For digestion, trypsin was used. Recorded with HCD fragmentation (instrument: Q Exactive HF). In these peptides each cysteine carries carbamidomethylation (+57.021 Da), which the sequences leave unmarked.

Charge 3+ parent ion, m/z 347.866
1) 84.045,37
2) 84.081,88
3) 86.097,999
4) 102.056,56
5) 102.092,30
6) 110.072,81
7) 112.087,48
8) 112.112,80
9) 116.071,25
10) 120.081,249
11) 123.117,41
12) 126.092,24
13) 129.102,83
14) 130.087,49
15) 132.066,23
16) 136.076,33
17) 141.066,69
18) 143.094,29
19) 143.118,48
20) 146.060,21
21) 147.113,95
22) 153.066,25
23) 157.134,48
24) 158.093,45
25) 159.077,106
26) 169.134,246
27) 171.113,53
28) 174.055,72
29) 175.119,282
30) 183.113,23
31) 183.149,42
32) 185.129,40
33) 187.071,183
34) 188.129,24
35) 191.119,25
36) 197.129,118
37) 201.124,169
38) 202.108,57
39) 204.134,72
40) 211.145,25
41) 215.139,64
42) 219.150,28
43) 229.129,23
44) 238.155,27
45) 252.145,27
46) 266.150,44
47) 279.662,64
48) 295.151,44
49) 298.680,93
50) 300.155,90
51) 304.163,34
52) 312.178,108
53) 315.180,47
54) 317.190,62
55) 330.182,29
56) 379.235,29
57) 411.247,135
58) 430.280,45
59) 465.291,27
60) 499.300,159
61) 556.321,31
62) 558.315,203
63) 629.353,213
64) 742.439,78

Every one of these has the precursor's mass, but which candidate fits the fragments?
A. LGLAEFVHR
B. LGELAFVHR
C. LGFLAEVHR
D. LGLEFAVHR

B (LGELAFVHR).

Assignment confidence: 0.99
Peak assignments:
  175.119 y(1) +R
  312.178 y(2) +H
  411.247 y(3) +V
  558.315 y(4) +F
  279.662 y(4)++
  629.353 y(5) +A
  315.180 y(5)++
  742.439 y(6) +L
  171.113 b(2) +LG
  300.155 b(3) +E
  158.093 y(1)-NH3
  295.151 y(2)-NH3
  143.118 a(2)
  157.134 internal LA-CO
  159.077 internal GE-CO
  185.129 internal LA
  187.071 internal GE
  84.045 imm(E-H2O)
  86.097 imm(L/I)
  102.056 imm(E)
  110.072 imm(H)
  112.087 imm(R-NH3)
  120.081 imm(F)